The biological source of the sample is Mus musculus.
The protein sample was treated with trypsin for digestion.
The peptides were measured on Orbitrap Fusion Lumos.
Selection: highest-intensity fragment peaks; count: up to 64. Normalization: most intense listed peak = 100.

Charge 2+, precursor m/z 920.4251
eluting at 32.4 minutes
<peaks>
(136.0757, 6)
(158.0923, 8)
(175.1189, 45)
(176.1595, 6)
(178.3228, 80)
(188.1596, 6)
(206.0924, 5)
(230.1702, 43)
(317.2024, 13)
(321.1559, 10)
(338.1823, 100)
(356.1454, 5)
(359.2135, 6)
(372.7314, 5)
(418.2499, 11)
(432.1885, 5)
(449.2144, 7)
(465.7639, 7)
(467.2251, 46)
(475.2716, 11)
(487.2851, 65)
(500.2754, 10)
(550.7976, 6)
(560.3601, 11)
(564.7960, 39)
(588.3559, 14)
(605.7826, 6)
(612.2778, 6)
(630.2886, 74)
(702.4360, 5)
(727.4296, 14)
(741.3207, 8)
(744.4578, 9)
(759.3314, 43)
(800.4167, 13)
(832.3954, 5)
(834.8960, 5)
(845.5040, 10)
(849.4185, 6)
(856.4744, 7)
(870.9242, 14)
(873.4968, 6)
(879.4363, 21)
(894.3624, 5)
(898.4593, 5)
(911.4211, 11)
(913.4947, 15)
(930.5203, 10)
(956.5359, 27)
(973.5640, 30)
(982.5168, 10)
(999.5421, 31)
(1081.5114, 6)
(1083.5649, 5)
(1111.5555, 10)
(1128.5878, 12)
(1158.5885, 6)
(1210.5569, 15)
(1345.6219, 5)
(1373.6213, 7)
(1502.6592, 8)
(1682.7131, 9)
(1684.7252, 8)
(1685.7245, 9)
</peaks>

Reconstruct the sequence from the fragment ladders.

The precursor's neutral mass is 1838.836 Da, given m/z 920.4251 and charge 2+.

y fragments, read from the C-terminus, starting with one water and one proton (19.018):
y1 175.1189: +156.1011 = R
y2 338.1823: +163.0634 = Y
y3 467.2251: +129.0428 = E
y4 630.2886: +163.0635 = Y
y5 759.3314: +129.0428 = E
From the last y ion to the whole peptide (MH+): 1080.51 = an unread stretch

b series, N-terminal residue first, counted from a proton (1.007):
b1 317.2024: +316.1951 = S with the terminal +229.16
b2 418.2499: +101.0475 = T
b3 475.2716: +57.0217 = G
b4 588.3559: +113.0843 = L/I
b5 744.4578: +156.1019 = R
b6 873.4968: +129.0390 = E
b7 930.5203: +57.0235 = G
b8 1081.5114: +150.9911 = C(+47.98)
b9 1210.5569: +129.0455 = E
b10 1373.6213: +163.0644 = Y
b11 1502.6592: +129.0379 = E
From: last b ion; to: whole peptide (MH+ - H2O); difference: 319.17 = a gap consistent with R + Y

matched_peptide = [+229.1629]-STGLREGC[+47.9847]EYEYR; calculated_mass = 1838.831 Da. The mass differences alone cannot distinguish L from I.

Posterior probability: 90%
Marked peaks:
y1: 175.1189
y2: 338.1823
y3: 467.2251
y4: 630.2886
y5: 759.3314
b1: 317.2024
b2: 418.2499
b3: 475.2716
b4: 588.3559
b5: 744.4578
b6: 873.4968
b7: 930.5203
b7 2+: 465.7639
b8: 1081.5114
b9: 1210.5569
b9 2+: 605.7826
b10: 1373.6213
b11: 1502.6592
y1-NH3: 158.0923
y2-NH3: 321.1559
y3-H2O: 449.2144
y4-H2O: 612.2778
y5-H2O: 741.3207
b5-NH3: 727.4296
b6-NH3: 856.4744
b7-NH3: 913.4947
a4: 560.3601
a6: 845.5040
a10: 1345.6219
parent-H2O 2+: 911.4211
imm(Y): 136.0757
whole tag: 230.1702